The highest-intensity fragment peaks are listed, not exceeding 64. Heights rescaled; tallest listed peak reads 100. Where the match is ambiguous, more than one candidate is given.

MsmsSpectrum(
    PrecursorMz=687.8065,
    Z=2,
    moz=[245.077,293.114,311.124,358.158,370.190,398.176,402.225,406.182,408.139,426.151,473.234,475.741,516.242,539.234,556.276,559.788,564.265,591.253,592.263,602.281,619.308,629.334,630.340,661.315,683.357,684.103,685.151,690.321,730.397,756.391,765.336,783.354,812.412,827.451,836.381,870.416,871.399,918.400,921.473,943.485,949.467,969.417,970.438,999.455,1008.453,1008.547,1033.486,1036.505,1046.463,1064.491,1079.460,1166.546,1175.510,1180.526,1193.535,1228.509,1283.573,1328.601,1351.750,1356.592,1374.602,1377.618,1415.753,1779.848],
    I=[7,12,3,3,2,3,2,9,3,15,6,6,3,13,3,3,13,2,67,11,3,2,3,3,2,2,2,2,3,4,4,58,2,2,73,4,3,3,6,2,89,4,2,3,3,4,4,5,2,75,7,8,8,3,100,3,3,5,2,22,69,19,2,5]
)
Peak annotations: 245.077 = int DE; 293.114 = y2-H2O; 311.124 = y2; 358.158 = int LDE; 406.182 = b4; 408.139 = y3-H2O; 426.151 = y3; 539.234 = y4; 564.265 = a5; 592.263 = b5; 602.281 = int PFLDE; 765.336 = y6-H2O; 783.354 = y6; 836.381 = b7; 921.473 = a8; 949.467 = b8; 1036.505 = a9; 1064.491 = b9; 1180.526 = y9; 1193.535 = b10; 1374.602 = precursor
Interpretation: GHPNWPFLDEY, high, 99%
Error: -4.1 ppm | Bond coverage: 7 of 10 | Species: Mus musculus | Precursor neutral mass: 1373.598 Da

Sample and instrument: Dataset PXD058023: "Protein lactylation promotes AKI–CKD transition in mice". The sample derives from Mus musculus. Experimental condition: material: kidney. Digest: trypsin. Acquisition was done on timsTOF Pro. These are deconvoluted peaks, so an ion of higher charge, the precursor included, can appear at its 1+ m/z.